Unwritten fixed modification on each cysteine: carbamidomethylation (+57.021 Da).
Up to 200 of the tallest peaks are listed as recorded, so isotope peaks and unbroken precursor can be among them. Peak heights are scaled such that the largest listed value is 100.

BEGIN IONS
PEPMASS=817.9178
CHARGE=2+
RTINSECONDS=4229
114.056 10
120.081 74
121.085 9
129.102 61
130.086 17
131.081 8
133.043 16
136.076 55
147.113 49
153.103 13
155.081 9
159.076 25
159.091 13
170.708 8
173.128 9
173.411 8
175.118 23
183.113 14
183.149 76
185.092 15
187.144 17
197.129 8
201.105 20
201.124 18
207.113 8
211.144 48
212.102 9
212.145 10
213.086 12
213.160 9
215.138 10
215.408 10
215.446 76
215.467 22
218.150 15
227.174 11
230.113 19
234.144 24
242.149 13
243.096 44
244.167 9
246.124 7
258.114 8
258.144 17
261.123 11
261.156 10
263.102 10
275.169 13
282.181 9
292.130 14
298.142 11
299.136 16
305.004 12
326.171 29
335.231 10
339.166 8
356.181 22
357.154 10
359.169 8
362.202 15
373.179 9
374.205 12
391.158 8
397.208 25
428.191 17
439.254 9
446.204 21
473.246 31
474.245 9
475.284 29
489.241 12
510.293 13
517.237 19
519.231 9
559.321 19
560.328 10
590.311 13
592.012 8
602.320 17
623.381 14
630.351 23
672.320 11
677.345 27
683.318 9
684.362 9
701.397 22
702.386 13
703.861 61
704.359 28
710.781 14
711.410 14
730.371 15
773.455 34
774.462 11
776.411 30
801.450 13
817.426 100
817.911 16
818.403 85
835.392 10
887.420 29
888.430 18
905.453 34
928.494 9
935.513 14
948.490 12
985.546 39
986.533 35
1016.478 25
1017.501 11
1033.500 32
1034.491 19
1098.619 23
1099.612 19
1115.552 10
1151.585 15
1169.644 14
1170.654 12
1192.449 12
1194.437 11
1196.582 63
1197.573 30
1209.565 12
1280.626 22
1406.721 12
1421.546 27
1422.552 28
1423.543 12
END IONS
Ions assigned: 147.113: y1+ | 234.144: y2+ | 362.202: y3+ | 475.284: y4+ | 590.311: y5+ | 677.345: y6+ | 776.411: y7+ | 905.453: y8+ | 1033.500: y9+ | 1196.582: y10+ | 1406.721: y12+ | 703.861: y12++ | 326.171: b3+ | 439.254: b4+ | 602.320: b5+ | 730.371: b6+ | 129.102: y1-H2O+ | 130.086: y1-NH3+ | 1016.478: y9-NH3+ | 201.124: a2+ | 817.911: precursor++ | 374.205: int. PLY | 136.076: imm(Y) | 704.359: y12++ isotope
Likeliest peptide: LDPLYQEVSDLQSK
Confidence: 99%
Could also be: none close
Mods: none
Formula: C72H115N17O26
Mass error: +0.7 ppm
Explained intensity: 26%
Probable co-eluting peptide: SAASFALGNIAAGNLQK (2+, m/z 816.94): 159.076: b2+ | 230.113: b3+ | 275.169: y2+ | 559.321: y5+ | 630.351: y6+ | 701.397: y7+ | 985.546: y10+ | 1098.619: y11+

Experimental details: Digestion: trypsin. Data were collected with HCD fragmentation on Q Exactive HF-X.